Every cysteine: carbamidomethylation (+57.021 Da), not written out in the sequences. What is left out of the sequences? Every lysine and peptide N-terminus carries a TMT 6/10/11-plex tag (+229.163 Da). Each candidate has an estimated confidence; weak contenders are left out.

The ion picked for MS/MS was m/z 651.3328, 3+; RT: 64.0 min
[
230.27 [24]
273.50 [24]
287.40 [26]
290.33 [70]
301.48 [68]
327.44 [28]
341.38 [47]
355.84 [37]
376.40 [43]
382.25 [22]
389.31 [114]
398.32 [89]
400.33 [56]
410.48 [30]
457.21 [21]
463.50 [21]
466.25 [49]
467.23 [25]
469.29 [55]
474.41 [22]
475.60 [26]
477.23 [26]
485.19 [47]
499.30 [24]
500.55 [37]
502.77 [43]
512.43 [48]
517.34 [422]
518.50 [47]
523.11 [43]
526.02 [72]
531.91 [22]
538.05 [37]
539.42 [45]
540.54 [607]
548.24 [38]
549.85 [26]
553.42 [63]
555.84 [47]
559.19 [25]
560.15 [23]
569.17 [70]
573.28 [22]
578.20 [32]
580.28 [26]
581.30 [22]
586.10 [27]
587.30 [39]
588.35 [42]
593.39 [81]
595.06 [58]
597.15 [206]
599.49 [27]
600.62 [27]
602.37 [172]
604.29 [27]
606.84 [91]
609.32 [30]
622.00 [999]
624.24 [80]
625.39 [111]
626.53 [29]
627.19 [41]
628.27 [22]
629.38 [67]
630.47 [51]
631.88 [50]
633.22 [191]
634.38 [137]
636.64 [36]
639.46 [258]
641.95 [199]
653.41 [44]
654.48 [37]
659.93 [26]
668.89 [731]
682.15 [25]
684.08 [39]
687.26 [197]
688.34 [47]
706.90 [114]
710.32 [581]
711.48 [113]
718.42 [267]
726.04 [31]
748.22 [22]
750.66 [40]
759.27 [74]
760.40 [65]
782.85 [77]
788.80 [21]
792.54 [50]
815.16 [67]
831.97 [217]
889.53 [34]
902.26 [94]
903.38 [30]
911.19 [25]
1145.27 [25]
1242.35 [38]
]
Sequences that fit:
#1 APAAIGPY(ph)SQAVQVDR [secure]
Modifications: phosphorylation on Y8
Molecular formula: C80[13C]4H136N22[15N]O28P
Monoisotopic mass: 1950.9767 Da
Precursor mass error: -0.1 ppm
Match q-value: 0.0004
Measured neutral mass: 1950.977 Da
Peak labels:
* 622.00 = y10++
* 668.89 = b11++
* 540.54 = b4
* 710.32 = b6
* 517.34 = y4
* 718.42 = b12++
* 831.97 = b14++
* 687.26 = y6
* 633.22 = b10++
* 389.31 = y3
* 706.90 = y12++
* 711.48 = b6 isotope
* 625.39 = a5
* 398.32 = b2
* 290.33 = y2
* 469.29 = b3
* 518.50 = y4 isotope
* 688.34 = y6 isotope
* 653.41 = b5

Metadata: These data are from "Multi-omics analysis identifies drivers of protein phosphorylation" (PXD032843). Material from Mus musculus was analysed. Sample details: strain: Collaborative Cross strains (mixed in multiplex); material: liver; treatment: fasted 6 hours; extract: Fe-NTA phosphopeptide enrichment; multiplexed samples: male and female mice of 58 Collaborative Cross strains plus pooled reference. Peptides were generated by digestion with trypsin. How were the ions fragmented? By CID. MS2 resolution: low (0.5 m/z tolerance).